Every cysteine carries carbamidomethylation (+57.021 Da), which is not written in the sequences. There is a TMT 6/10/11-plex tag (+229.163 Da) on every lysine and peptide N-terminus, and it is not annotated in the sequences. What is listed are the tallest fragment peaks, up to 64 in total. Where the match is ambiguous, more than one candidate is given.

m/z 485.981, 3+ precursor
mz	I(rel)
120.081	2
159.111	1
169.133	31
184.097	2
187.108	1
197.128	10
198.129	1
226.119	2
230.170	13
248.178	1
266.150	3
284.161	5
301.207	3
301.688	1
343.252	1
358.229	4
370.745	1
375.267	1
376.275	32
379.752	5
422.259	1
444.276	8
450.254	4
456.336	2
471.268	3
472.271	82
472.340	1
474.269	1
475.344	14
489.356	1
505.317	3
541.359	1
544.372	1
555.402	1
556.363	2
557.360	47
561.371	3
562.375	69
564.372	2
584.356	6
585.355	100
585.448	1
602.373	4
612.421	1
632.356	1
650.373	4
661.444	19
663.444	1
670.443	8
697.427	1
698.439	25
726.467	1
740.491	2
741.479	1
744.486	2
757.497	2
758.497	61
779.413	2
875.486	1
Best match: AGNLIPVSVK (confident)
Modifications: only the fixed ones | Elemental formula: C61[13C]8H120N14[15N]2O17 | Calculated monoisotopic mass: 1454.9226 Da | Share of listed intensity explained: 89% | Bonds covered: 9 of 9
What each peak is:
mz,ion
159.111,int. VS-CO
169.133,int. PV-CO
187.108,int. VS
197.128,int. PV
230.170,whole tag
266.150,int. PVS-H2O
284.161,int. PVS
301.207,b1+
358.229,b2+
370.745,y5-H2O++
376.275,y1+
379.752,y5++
444.276,a3+
472.271,b3+
475.344,y2+
557.360,a4+
562.375,y3+
585.355,b4+
661.444,y4+
670.443,a5+
698.439,b5+
740.491,y5-H2O+
758.497,y5+

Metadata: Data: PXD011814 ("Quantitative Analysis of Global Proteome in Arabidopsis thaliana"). The sample derives from Arabidopsis thaliana. Sample details: material: seedling. Protein digestion was performed with trypsin. Recorded with HCD fragmentation (instrument: Q Exactive).